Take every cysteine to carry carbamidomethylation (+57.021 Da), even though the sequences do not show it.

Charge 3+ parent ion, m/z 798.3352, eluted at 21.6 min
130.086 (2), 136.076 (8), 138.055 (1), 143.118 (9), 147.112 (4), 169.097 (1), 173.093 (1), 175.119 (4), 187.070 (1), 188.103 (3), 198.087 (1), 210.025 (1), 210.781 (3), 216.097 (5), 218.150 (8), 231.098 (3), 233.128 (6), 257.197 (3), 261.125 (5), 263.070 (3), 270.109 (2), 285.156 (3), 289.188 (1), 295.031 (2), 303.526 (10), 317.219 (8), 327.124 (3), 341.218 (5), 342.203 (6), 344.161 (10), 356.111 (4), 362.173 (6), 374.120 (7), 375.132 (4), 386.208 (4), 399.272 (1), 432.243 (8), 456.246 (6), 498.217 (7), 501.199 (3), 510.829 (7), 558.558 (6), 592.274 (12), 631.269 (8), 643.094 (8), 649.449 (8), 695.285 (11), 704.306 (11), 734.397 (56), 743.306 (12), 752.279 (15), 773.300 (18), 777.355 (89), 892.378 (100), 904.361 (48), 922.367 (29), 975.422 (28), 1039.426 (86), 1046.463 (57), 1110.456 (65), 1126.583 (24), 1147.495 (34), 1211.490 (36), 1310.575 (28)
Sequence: GINTEEDYPYTAM[+15.9949]DGQCDVAK 99%
Modifications: oxidation on M13
Elemental formula: C99H149N25O40S2
Theoretical neutral mass: 2391.9835 Da
Protein: Uncharacterized protein (CHLRE_09g407700v5, A0A2K3DFE4)
Protein positions: 214-234
Organism: Chlamydomonas reinhardtii
Neutral mass: 2391.984 Da
Residues the ladder does not order: G1-N3, E5-Y8, P9-Y10, G15-Q16
Marked peaks: y1 = 147.112 | y2 = 218.150 | y3 = 317.219 | y4 = 432.243 | y5 = 592.274 | y7 = 777.355 | y8 = 892.378 | y9 = 1039.426 | y10 = 1110.456 | y11 = 1211.490 | b3 = 285.156 | b4 = 386.208 | b8 = 922.367 | y1-NH3 = 130.086 | y9-CH4SO = 975.422 | y10-CH4SO = 1046.463 | y12-CH4SO = 1310.575 | b5-NH3 = 498.217 | b8-H2O = 904.361 | a2 = 143.118 | int TA = 173.093 | int NT-CO = 188.103 | int NT-H2O = 198.087 | int NT = 216.097 | int TE = 231.098 | int YP-CO = 233.128 | int YP = 261.125 | int M[+15.9949]D = 263.070 | int PYT-H2O = 344.161 | int EED-H2O = 356.111 | int PYT = 362.173 | int EED = 374.120 | int CDV = 375.132 | immonium Y = 136.076

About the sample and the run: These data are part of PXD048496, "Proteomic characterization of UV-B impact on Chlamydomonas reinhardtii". Species sampled: Chlamydomonas reinhardtii. Recorded for this sample: material: cells, membrane-enriched pellet; treatment: control (UV-B blocked); time: 16 h; medium: High Salt Medium. Digested with trypsin. Instrument of acquisition: Q Exactive HF.